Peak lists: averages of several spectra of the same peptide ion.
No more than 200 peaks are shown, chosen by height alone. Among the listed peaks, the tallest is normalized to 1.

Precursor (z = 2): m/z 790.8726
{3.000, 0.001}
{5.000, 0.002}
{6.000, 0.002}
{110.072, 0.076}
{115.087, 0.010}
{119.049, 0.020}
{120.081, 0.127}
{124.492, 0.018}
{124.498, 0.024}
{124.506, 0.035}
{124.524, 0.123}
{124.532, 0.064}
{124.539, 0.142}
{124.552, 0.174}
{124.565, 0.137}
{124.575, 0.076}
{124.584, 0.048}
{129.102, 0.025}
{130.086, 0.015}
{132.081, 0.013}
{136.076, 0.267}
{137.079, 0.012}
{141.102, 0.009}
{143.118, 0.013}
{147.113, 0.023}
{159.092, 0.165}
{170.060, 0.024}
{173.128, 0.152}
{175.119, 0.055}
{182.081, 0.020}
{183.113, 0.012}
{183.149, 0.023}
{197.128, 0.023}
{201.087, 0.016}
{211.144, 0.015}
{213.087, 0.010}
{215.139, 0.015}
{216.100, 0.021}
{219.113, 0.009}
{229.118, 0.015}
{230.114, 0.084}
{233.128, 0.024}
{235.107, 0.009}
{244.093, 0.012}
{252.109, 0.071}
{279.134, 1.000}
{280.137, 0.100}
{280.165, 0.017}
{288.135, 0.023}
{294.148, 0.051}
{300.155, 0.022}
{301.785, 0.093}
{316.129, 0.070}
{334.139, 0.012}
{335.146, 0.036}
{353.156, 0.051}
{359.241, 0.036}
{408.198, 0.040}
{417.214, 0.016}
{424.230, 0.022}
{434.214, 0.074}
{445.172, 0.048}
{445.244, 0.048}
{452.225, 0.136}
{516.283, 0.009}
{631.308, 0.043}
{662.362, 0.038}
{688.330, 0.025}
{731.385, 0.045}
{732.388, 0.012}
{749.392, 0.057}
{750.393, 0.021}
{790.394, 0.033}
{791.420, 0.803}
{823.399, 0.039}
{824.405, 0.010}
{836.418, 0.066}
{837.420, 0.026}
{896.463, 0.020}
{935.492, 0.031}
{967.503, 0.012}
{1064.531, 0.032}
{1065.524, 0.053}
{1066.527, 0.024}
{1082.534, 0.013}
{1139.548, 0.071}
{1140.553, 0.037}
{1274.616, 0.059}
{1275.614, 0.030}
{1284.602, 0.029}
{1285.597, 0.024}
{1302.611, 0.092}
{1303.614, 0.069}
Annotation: 182.08 is y1, 279.13 is y2, 252.11 is b2, 353.16 is b3, 452.23 is b4, 662.36 is b6, 749.39 is b7, 896.46 is b8, 967.50 is b9, 1082.53 is b10, 1139.55 is b11, 1302.61 is b12, 335.15 is b3-H2O, 434.21 is b4-H2O, 731.39 is b7-H2O, 1284.60 is b12-H2O, 424.23 is a4, 1274.62 is a12, 183.15 is int PL-CO, 197.13 is int VP, 211.14 is int PL, 216.10 is int NT, 219.11 is int FA, 235.11 is int SF, 244.09 is int ADG, 334.14 is int FAD, 445.24 is int PLSF, 516.28 is int PLSFA, 631.31 is int PLSFAD, 110.07 is imm H, 120.08 is imm F, 136.08 is imm Y, 137.08 is imm Y isotope, 280.14 is y2 isotope, 732.39 is b7-H2O isotope, 750.39 is b7 isotope, 1140.55 is b11 isotope, 1275.61 is a12 isotope, 1285.60 is b12-H2O isotope, 1303.61 is b12 isotope
Call: HNTVPLSFADGYPY - confident
Modifications: none | Formula: C74H101N17O22 | Matched intensity: 48% | Bonds covered: 11 of 13 | Protein match: Uncharacterized protein YcbX (ycbX, P75863) | Position in protein: 134-147 | Organism: Escherichia coli

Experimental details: Source species: Escherichia coli. Precursors were fragmented using HCD.